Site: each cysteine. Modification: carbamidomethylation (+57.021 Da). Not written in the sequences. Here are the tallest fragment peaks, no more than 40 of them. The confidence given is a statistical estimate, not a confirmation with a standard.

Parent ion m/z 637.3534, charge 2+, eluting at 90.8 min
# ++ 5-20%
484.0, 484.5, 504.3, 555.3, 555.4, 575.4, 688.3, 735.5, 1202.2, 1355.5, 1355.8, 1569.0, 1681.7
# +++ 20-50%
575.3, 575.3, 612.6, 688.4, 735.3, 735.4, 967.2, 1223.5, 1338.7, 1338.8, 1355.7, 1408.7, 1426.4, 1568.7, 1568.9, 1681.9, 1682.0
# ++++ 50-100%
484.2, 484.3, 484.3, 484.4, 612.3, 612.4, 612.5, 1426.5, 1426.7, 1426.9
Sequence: ETLELLAESLR
Confidence: 0.60
Measured neutral mass: 1272.692 Da
Peak annotations: y4 (504.3) | y5 (575.3) | y6 (688.4)

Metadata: Species listed for the study: Mycoplasmoides genitalium G37 and Mycoplasma mycoides subsp. capri str. GM12. Sample conditions: strain: JCVI-Syn3A; material: membrane-enriched cell fraction; genotype: synthetic minimal genome; medium: SP4 medium with 3 mg/mL maltose; time: stationary phase; extract: trypsin/Lys-C digest, C18 cleanup. The enzyme used for digestion was trypsin. The spectra were recorded on LTQ Orbitrap Velos Pro. Fragment masses are of low resolution, good to about 0.5 m/z.